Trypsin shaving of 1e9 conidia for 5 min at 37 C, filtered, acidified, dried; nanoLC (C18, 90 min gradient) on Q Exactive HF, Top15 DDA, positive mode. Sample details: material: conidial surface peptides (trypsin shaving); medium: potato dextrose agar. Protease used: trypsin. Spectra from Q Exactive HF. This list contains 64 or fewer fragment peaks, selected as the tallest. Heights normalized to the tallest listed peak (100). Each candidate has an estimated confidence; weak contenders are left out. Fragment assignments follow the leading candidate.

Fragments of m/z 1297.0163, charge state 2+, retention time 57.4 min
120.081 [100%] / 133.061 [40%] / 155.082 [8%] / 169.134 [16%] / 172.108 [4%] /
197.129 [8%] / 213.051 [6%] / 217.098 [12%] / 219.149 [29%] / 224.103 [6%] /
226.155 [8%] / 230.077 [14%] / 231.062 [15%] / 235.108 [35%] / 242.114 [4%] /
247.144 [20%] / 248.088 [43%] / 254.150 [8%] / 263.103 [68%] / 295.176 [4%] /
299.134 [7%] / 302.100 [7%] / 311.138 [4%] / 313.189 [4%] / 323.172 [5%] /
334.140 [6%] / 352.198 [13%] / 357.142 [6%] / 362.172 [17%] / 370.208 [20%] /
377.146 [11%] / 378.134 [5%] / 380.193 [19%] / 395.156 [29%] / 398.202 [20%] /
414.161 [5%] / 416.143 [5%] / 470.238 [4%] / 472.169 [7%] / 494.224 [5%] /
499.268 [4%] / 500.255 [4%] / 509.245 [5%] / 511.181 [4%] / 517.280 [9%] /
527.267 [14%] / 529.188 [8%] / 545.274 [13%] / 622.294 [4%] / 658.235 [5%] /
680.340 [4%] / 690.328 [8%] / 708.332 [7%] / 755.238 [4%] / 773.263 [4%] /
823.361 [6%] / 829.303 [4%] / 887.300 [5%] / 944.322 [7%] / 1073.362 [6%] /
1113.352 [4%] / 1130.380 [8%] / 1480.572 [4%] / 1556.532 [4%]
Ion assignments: 133.061 y1 +N | 248.088 y2 +D | 395.156 y3 +F | 494.224 y4 +V | 299.134 b4 | 398.202 b5 +V | 545.274 b6 +F | 708.332 b7 +Y | 823.361 b8 +D | 1480.572 b15 | 230.077 y2-H2O | 231.062 y2-NH3 | 377.146 y3-H2O | 380.193 b5-H2O | 690.328 b7-H2O | 370.208 a5 | 517.280 a6 | 680.340 a7 | 155.082 GP internal | 169.134 PV-CO internal | 197.129 PV internal | 219.149 VF-CO internal | 224.103 SGP-H2O internal | 235.108 DF-CO internal | 242.114 SGP internal | 247.144 VF internal | 254.150 GPV internal | 263.103 DF internal | 302.100 DEG internal | 311.138 FY internal | 334.140 ADF internal | 357.142 DGPS internal | 362.172 DFV internal | 416.143 DEGN internal | 472.169 PSGDD internal | 120.081 Imm-F
Peptide candidates: {"GSGPVFYDGPSGDDEGNDADFVFDN": 0.90}
Modified residues: none
Formula: C112H149N27O45
Mass error: -0.8 ppm
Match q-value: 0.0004
Order taken from the database: G1-P4, G9-E15, G16-F21